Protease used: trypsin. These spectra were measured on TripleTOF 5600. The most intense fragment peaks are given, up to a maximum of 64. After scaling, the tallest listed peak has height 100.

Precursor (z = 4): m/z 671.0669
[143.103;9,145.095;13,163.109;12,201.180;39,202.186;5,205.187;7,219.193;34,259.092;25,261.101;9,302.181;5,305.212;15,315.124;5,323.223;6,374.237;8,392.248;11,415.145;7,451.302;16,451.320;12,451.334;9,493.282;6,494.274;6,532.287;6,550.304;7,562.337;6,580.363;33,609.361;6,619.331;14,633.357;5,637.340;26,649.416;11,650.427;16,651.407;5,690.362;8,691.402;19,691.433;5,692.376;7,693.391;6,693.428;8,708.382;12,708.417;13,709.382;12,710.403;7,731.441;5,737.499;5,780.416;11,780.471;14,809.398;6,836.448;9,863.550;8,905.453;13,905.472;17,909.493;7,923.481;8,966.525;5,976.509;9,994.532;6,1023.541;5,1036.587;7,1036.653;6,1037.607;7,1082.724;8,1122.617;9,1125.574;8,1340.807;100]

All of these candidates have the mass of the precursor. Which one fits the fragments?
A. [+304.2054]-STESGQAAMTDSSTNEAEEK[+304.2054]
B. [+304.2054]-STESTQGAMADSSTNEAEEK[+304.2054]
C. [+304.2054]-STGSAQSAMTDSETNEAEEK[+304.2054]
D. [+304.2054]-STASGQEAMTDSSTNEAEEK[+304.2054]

Choice C ([+304.2054]-STGSAQSAMTDSETNEAEEK[+304.2054]). Matched b and y fragment ions: 5 for A, 5 for B, 10 for C and 7 for D.

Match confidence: 0.99
Peak assignments:
- tag ion, 305.212
- b1, 392.248
- y1, 451.320
- b3, 550.304
- y2, 580.363
- b4-H2O, 619.331
- b4, 637.340
- b5-H2O, 690.362
- y3-H2O, 691.402
- y3-NH3, 692.376
- b5, 708.382
- b6, 836.448
- b7-H2O, 905.472
- y5, 909.493
- b7, 923.481
- a8, 966.525
- b8-H2O, 976.509
- b8, 994.532
- y6, 1023.541
- b9, 1125.574